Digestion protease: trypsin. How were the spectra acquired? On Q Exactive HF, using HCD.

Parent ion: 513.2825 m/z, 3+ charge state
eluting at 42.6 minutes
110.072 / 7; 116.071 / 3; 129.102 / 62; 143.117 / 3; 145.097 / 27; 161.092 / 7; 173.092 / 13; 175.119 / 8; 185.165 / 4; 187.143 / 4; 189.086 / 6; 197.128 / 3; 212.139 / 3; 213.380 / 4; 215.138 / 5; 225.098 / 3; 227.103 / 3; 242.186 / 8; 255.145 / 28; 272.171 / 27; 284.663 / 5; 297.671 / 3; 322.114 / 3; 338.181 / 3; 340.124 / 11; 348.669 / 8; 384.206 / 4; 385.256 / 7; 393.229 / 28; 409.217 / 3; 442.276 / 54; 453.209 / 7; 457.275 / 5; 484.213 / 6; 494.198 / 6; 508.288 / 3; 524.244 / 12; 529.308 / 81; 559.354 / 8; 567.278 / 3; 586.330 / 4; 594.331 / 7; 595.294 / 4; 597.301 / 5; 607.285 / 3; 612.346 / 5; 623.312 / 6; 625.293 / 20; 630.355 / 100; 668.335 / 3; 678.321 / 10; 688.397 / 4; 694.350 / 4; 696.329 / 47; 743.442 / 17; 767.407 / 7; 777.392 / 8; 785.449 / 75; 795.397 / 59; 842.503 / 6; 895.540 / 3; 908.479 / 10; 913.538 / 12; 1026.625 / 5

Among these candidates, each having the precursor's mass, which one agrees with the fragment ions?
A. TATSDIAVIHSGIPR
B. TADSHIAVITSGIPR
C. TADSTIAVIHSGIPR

Answer B: TADSHIAVITSGIPR.

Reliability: very strong
Fragment assignments: 110.072 immonium H, 145.097 a2, 161.092 int(TS-CO), 173.092 b2, 175.119 y1, 187.143 int(IT-CO), 189.086 int(TS), 197.128 int(IT-H2O), 215.138 int(IT), 225.098 int(SH), 255.145 y2-NH3, 272.171 y2, 322.114 int(DSH-H2O), 338.181 int(SHI), 340.124 int(DSH), 348.669 b7++, 385.256 y3, 409.217 int(SHIA), 442.276 y4, 453.209 int(DSHI), 457.275 y9++, 494.198 b5-H2O, 529.308 y5, 597.301 a6, 607.285 b6-H2O, 612.346 y6-H2O, 625.293 b6, 630.355 y6, 668.335 a7, 678.321 b7-H2O, 696.329 b7, 743.442 y7, 767.407 a8, 777.392 b8-H2O, 795.397 b8, 842.503 y8, 895.540 y9-H2O, 908.479 b9, 913.538 y9, 1026.625 y10